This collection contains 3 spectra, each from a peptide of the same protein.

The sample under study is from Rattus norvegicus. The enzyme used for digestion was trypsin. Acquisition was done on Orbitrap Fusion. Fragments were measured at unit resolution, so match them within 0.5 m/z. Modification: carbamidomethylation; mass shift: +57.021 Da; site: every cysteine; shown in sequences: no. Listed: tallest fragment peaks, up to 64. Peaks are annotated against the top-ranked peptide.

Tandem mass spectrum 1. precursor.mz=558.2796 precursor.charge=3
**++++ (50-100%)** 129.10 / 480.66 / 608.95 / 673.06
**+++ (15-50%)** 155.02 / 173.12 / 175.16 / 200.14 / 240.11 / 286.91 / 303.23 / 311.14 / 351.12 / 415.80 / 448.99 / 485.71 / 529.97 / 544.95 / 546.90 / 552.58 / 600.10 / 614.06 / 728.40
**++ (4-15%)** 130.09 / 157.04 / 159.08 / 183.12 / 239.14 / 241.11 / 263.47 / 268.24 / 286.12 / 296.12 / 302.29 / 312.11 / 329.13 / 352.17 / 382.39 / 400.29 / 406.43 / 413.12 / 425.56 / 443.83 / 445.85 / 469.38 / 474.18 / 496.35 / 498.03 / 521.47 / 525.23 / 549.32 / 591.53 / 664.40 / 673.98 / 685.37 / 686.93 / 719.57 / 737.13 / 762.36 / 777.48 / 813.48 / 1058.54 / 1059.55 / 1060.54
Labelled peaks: 175.16: y1 +R, 303.23: y2 +Q, 286.91: y4++ +LR, 415.80: y6++ +EE, 480.66: y7++ +E, 544.95: y8++ +E, 608.95: y9++ +Q, 673.06: y10++ +K, 737.13: y11++ +Q, 329.13: b3 +EAQ, 157.04: y1-H2O, 286.12: y2-NH3, 183.12: b2-H2O, 311.14: b3-H2O, 173.12: a2, 552.58: precursor-H2O+++
Peptide candidates: {"EAQKQEEEELRQR": "99%"}

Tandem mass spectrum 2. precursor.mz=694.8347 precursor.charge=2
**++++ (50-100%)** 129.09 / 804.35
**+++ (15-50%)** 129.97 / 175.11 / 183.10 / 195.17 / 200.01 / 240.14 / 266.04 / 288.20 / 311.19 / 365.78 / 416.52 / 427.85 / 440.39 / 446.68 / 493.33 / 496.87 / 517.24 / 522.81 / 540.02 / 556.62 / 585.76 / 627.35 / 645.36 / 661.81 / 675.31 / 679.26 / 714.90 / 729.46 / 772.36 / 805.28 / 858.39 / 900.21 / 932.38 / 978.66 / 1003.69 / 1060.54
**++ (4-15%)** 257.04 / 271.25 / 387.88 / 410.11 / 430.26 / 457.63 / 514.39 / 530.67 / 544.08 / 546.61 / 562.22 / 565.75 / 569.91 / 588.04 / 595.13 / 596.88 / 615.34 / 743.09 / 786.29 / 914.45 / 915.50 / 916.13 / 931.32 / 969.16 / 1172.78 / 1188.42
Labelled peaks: 175.11: y1 +R, 288.20: y2 +L, 675.31: y5 +EEE, 804.35: y6 +E, 932.38: y7 +Q, 1060.54: y8 +K, 914.45: y7-H2O, 585.76: y9-H2O++, 183.10: b2-H2O, 311.19: b3-H2O, 805.28: y6 13C
Peptide candidates: {"EAQKQEEEELR": "99%"}

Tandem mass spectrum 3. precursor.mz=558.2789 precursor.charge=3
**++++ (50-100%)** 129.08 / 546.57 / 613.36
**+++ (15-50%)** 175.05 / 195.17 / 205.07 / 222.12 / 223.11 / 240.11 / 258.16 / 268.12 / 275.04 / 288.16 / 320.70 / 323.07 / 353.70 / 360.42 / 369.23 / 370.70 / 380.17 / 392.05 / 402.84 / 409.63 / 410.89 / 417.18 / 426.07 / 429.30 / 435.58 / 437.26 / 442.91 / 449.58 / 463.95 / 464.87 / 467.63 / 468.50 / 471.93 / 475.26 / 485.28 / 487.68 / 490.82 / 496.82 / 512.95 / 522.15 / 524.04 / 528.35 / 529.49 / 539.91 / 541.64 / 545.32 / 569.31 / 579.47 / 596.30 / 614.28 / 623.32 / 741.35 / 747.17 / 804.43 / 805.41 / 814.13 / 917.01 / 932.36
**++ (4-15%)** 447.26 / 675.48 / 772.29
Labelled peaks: 175.05: y1 +R, 288.16: y2 +L, 417.18: y3 +E, 804.43: y6 +EEE, 402.84: y6++, 932.36: y7 +Q, 485.28: b4, 613.36: b5 +Q, 741.35: b6 +K, 268.12: b2-NH3, 490.82: b8-H2O++, 614.28: b5 13C, 805.41: y6 13C
Peptide candidates: {"QREAQKQEEEELR": "99%"}

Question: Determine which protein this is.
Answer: Capping protein inhibiting regulator of actin dynamics (Cracd, A0ABK0LCY4).

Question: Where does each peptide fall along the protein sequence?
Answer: QREAQKQEEEELR (444-456), EAQKQEEEELR (446-456), EAQKQEEEELRQR (446-458).

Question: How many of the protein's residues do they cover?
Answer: The peptides include 15 of the 1336 residues of the protein (1%).